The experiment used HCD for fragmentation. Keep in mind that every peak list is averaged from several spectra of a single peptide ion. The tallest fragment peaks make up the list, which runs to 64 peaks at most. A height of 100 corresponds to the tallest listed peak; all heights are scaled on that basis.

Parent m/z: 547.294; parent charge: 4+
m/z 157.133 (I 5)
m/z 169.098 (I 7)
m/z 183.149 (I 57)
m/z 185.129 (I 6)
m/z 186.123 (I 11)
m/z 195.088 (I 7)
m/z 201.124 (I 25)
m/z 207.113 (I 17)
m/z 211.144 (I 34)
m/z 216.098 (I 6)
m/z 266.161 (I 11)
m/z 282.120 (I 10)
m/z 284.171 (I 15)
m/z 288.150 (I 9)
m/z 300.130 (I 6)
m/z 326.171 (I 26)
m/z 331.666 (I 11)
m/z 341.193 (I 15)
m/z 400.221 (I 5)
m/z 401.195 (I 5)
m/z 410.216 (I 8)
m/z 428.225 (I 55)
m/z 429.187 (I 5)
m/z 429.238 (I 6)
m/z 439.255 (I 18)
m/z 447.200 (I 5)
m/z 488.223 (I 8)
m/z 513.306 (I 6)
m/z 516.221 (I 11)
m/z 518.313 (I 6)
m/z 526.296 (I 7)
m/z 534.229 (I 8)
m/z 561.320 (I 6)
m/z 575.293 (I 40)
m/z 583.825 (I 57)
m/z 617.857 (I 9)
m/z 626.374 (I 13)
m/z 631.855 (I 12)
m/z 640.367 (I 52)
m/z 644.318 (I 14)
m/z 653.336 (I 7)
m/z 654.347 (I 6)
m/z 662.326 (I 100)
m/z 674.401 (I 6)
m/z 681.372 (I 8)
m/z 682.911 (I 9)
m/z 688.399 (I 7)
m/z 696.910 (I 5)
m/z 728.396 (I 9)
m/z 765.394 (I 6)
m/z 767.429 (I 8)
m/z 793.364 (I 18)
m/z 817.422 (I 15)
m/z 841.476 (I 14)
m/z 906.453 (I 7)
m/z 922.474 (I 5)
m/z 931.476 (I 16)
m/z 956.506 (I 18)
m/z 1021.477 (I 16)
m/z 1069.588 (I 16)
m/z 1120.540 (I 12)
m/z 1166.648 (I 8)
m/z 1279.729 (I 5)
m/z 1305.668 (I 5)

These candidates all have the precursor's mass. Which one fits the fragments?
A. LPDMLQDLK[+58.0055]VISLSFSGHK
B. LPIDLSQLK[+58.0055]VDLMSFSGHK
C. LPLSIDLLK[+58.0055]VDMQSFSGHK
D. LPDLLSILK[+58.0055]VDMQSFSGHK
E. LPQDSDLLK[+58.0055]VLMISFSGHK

B fits best.

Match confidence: secure, 99%
Fragment matches: 284.17 [y2] | 341.19 [y3] | 428.23 [y4] | 575.29 [y5] | 288.15 [y5²⁺] | 662.33 [y6] | 331.67 [y6²⁺] | 793.36 [y7] | 906.45 [y8] | 1021.48 [y9] | 1120.54 [y10] | 211.14 [b2] | 439.26 [b4] | 767.43 [b7] | 266.16 [y2-H2O] | 410.22 [y4-H2O] | 644.32 [y6-H2O] | 765.39 [y13-H2O²⁺] | 631.86 [b11-H2O²⁺] | 688.40 [b12-H2O²⁺] | 183.15 [a2] | 195.09 [int(GH)] | 201.12 [int(LS)] | 216.10 [int(SQ)] | 282.12 [int(SGH)] | 326.17 [int(PID)] | 429.19 [int(FSGH)] | 429.24 [int(IDLS)] | 654.35 [int(PIDLSQ)]